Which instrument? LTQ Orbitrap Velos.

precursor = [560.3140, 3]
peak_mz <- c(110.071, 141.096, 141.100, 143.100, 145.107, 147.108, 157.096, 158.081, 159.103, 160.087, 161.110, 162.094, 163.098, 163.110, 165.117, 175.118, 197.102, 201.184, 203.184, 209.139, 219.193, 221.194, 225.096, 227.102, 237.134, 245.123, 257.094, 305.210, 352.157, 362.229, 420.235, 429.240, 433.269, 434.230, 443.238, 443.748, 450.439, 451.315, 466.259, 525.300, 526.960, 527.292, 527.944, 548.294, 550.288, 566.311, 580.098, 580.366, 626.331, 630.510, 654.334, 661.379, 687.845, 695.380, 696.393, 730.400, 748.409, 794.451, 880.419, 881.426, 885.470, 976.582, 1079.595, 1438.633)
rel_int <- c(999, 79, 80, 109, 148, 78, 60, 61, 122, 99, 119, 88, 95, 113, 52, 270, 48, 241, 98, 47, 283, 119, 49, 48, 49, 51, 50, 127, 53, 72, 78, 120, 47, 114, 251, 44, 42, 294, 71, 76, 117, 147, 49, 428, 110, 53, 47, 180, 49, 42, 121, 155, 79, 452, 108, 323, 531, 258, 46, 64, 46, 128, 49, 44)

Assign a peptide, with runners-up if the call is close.
(+304.21)-GADLSHVDEK(+304.21) (very strong, 99%)

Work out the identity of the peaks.
110.071: imm H
197.102: int(SH-CO)
209.139: int(HV-CO)
225.096: int(SH)
237.134: int(HV)
305.210: cleaved tag
352.157: int(HVD)
362.229: b1
433.269: b2
434.230: b6-H2O²⁺
443.238: b6²⁺
451.315: y1
466.259: y5²⁺
548.294: b3
550.288: b8²⁺
566.311: y7²⁺
661.379: b4
695.380: y3
696.393: y3+i
730.400: b5-H2O
748.409: b5
794.451: y4
885.470: b6

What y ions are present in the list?
y1, y3, y4, y5 and y7.

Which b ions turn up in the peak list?
b1, b2, b3, b4, b5, b6 and b8.

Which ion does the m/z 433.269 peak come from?
At m/z 433.269: b2, corresponding to the first 2 residues (GA), charge 1+.